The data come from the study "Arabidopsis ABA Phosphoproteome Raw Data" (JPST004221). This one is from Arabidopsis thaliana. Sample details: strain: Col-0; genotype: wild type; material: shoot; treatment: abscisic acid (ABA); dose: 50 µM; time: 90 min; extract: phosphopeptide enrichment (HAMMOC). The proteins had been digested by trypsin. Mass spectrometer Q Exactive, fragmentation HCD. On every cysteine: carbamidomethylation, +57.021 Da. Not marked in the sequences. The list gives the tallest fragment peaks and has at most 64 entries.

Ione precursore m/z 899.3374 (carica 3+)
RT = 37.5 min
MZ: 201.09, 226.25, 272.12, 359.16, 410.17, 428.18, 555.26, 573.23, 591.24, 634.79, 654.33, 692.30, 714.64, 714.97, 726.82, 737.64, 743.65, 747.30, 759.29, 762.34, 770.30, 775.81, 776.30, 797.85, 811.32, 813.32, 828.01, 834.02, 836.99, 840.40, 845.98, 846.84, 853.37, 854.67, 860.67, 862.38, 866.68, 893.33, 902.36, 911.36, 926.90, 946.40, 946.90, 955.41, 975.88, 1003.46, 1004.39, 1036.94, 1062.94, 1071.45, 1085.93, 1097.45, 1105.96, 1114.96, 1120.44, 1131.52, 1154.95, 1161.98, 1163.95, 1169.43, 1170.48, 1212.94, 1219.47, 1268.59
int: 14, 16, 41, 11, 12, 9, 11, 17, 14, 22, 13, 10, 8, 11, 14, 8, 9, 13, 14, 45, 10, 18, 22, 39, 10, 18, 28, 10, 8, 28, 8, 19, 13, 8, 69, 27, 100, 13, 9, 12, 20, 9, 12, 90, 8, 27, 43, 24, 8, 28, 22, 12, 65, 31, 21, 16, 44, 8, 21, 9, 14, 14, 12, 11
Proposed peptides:
  AAESS(+79.97)YGEEAAS(+79.97)DHQYGEVNHER	0.99
Chemical formula: C104H152N32O49P2
Explained intensity: 61%
Backbone bonds with an ion: 16 of 22
Neutral mass: 2694.990 Da
Order not shown by the fragments: A1-E3, G17-E18, N20-R23
Annotated peaks:
  201.09 AE internal
  272.12 b3
  359.16 b4
  428.18 b5-H3PO4
  555.26 y4
  591.24 b6-H3PO4
  634.79 y10++
  654.33 y5
  692.30 y11++
  726.82 y12-H3PO4++
  762.34 y13-H3PO4++
  775.81 y12++
  776.30 y12++ isotope
  797.85 y14-H3PO4++
  811.32 y13++
  840.40 y7
  846.84 y14++
  862.38 y15-H3PO4++
  866.68 parent-H3PO4+++
  893.33 parent-H2O+++
  902.36 y15-H2O++
  911.36 y15++
  926.90 y16-H3PO4++
  955.41 y17-H3PO4++
  975.88 y16++
  1003.46 y8
  1004.39 y17++
  1036.94 y18-H3PO4++
  1085.93 y18++
  1120.44 y19-H3PO4++
  1131.52 y9
  1163.95 y20-H3PO4++
  1169.43 y19++
  1212.94 y20++